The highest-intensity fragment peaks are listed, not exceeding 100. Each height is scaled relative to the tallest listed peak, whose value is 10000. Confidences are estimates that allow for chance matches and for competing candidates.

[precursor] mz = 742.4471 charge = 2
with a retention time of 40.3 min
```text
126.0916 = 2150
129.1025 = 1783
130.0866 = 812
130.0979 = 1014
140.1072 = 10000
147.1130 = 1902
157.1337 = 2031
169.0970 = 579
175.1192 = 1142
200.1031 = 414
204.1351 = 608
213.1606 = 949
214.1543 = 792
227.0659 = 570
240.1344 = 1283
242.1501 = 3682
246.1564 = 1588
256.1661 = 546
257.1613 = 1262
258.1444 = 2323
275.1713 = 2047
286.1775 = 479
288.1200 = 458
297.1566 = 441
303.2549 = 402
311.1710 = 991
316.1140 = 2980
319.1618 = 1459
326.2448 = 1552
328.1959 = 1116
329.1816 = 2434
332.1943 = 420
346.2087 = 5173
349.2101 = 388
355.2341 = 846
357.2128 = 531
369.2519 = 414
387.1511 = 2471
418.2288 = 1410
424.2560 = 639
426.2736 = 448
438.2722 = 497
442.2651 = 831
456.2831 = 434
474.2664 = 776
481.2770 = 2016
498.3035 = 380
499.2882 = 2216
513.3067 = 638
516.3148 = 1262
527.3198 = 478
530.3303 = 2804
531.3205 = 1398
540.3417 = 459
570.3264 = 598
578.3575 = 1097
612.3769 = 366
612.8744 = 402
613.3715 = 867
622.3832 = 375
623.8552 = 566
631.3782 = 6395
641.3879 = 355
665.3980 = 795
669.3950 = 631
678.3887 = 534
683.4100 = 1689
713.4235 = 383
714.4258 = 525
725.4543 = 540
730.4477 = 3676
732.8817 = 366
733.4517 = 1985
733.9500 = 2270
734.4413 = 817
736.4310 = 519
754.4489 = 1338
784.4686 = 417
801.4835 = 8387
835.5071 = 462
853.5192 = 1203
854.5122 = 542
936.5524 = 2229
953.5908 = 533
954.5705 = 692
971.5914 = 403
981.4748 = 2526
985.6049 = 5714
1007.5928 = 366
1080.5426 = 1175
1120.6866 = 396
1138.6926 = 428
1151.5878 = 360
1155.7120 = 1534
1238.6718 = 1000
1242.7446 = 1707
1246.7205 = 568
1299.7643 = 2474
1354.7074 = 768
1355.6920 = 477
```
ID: LTQGVAITLGK(+56.03)AQK
Confidence in the match: 65%
Lower-ranked matches: LTQGAVITLGK(+56.03)AQK 5%
The order of two neighbouring residues is in doubt.
Assignments under the best match: y1-H2O at 129.1025; y1-NH3 at 130.0866; y1 at 147.1130; y2-H2O at 257.1613; y2-NH3 at 258.1444; y2 at 275.1713; int AIT at 286.1775; y3-H2O at 328.1959; y3-NH3 at 329.1816; y3 at 346.2087; int LGK(+56.03) at 355.2341; int LGK(+56.03)A at 426.2736; int TLGK(+56.03) at 456.2831; b5-H2O at 481.2770; b5 at 499.2882; y4-NH3 at 513.3067; y4 at 530.3303; b6 at 570.3264; b7-H2O at 665.3980; b13++ at 669.3950; b7 at 683.4100; y7 at 801.4835; b10-H2O at 936.5524; b10 at 954.5705; y9 at 985.6049; b11 at 1138.6926

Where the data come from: The sample is from Homo sapiens. Recorded for this sample: strain: U2OS; material: cells (histone gel bands from total extract). The digestion used trypsin. Instrument and fragmentation method: Q Exactive HF, HCD.